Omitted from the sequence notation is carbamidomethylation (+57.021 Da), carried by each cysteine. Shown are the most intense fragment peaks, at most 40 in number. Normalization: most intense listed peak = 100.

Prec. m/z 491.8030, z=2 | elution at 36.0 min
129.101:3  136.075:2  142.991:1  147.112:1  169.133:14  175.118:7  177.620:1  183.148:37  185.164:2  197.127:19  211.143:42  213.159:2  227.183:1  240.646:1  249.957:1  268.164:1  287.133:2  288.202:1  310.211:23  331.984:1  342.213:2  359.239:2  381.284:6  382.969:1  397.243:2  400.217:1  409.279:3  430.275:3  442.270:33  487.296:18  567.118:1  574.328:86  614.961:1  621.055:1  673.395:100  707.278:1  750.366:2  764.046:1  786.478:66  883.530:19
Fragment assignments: 175.118: y1 | 288.202: y2 | 359.239: y3 | 430.275: y4 | 487.296: y5 | 574.328: y6 | 673.395: y7 | 786.478: y8 | 883.530: y9 | 442.270: y9^2 | 197.127: b2 | 310.211: b3 | 409.279: b4 | 342.213: y3-NH3 | 169.133: a2 | 381.284: a4 | 183.148: internal PL-CO | 185.164: internal LV-CO | 211.143: internal PL | 213.159: internal LV | 287.133: internal SGAA | 397.243: internal PLVS
Interpretation: VPLVSGAAIR
Reliability: secure
Modified residues: none
Molecular formula: C44H79N13O12
Calculated monoisotopic mass: 981.5971 Da
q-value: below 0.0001
Order not shown by the fragments: none

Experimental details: For digestion, trypsin was used. These are HCD spectra acquired on Orbitrap Fusion Lumos.